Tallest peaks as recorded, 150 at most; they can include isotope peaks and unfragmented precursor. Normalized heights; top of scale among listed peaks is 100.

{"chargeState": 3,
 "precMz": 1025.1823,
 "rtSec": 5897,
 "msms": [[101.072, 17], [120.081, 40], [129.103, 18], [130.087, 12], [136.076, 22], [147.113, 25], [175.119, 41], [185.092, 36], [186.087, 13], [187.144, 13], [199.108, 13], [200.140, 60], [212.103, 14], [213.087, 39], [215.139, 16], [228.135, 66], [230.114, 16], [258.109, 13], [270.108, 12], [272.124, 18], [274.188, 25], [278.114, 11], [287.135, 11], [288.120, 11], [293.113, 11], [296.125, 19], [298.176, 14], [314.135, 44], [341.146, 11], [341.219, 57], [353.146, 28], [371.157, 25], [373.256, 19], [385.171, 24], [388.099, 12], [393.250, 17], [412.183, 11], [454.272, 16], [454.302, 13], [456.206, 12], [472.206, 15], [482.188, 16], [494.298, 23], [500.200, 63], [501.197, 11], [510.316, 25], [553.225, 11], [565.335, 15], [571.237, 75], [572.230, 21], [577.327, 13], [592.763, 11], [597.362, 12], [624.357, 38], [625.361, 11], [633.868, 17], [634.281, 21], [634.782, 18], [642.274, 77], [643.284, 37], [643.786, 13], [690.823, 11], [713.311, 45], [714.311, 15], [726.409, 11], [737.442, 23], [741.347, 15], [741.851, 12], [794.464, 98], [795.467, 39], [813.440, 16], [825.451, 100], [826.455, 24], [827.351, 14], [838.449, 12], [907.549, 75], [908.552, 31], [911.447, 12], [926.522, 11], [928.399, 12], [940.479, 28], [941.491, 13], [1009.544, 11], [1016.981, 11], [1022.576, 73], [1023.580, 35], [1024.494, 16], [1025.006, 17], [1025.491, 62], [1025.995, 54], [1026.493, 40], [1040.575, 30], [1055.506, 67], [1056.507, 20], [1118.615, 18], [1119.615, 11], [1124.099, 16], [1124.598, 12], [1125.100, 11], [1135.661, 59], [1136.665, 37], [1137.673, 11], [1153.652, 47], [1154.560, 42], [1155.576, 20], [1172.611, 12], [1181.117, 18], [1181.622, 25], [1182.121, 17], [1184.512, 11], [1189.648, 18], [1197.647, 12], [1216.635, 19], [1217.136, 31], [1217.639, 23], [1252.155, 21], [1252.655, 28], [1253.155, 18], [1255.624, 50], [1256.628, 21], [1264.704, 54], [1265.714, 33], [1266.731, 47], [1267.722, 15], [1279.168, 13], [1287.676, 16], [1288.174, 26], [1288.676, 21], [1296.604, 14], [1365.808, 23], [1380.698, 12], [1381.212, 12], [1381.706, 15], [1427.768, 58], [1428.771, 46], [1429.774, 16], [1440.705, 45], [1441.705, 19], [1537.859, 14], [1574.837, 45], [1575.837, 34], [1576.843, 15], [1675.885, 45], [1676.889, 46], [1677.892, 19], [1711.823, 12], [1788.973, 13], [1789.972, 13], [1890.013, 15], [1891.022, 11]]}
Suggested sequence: DPTGEAAANTQQTLTFYELDLGLNHVVR
Posterior probability: 99%
Modifications: none | Calculated monoisotopic mass: 3072.5152 Da | Precursor error: +3.2 ppm | Source protein: Splicing factor 3B subunit 3 (SF3B3, Q15393) | Residues: 195-222 | Observed mass: 3072.525 Da | Order taken from the database: D1-P2
Peak identities: immonium Q at 101.07; immonium F at 120.08; immonium Y at 136.08; y1+ at 175.12; a2+ at 185.09; int AN at 186.09; int TL-CO at 187.14; int PT at 199.11; int LN-CO at 200.14; int TQ-H2O at 212.10; b2+ at 213.09; int TL at 215.14; int LN at 228.14; int TQ at 230.11; int GEA at 258.11; int TGE-H2O at 270.11; int EAA at 272.12; y2+ at 274.19; int ANT at 287.14; int TGE at 288.12; int YE at 293.11; b3-H2O+ at 296.13; b3+ at 314.14; b4-H2O+ at 353.15; b4+ at 371.16; y3+ at 373.26; int PTGE at 385.17; int PTGEA at 456.21; a5+ at 472.21; b5-H2O+ at 482.19; b5+ at 500.20; y4+ at 510.32; b6-H2O+ at 553.23; b6+ at 571.24; y5+ at 624.36; y5+ M+1 at 625.36; b7+ at 642.27; b8+ at 713.31; b8+ M+1 at 714.31; y6+ at 737.44; y7+ at 794.46; y7+ M+1 at 795.47; b9+ at 827.35; y14++ at 838.45; y8+ at 907.55; y8+ M+1 at 908.55; b10+ at 928.40; y17++ at 1009.54; y9+ at 1022.58; y9+ M+1 at 1023.58; y19++ at 1124.10; y19++ M+1 at 1124.60; y19++ M+2 at 1125.10; y10+ at 1135.66; y10+ M+1 at 1136.67; y10+ M+2 at 1137.67; y20-NH3++ at 1172.61; y20++ at 1181.12; y20++ M+1 at 1181.62; y20++ M+2 at 1182.12; b12+ at 1184.51; y21++ at 1216.64; y21++ M+1 at 1217.14; y21++ M+2 at 1217.64; y22++ at 1252.16; y22++ M+1 at 1252.66; y22++ M+2 at 1253.16; y11+ at 1264.70; y11+ M+1 at 1265.71; y23-NH3++ at 1279.17; y23++ at 1287.68; y23++ M+1 at 1288.17; y23++ M+2 at 1288.68; y25++ at 1380.70; y12+ at 1427.77; y12+ M+1 at 1428.77; y12+ M+2 at 1429.77; y13+ at 1574.84; y13+ M+1 at 1575.84; y13+ M+2 at 1576.84; y14+ at 1675.89; y14+ M+1 at 1676.89; y14+ M+2 at 1677.89; y15+ at 1788.97; y15+ M+1 at 1789.97; y16+ at 1890.01; y16+ M+1 at 1891.02

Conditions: The sample comes from Homo sapiens. Conditions of this sample: material: bladder tissue; method: LC-MS/MS, Q Exactive HF. The peptide ions were fragmented by HCD.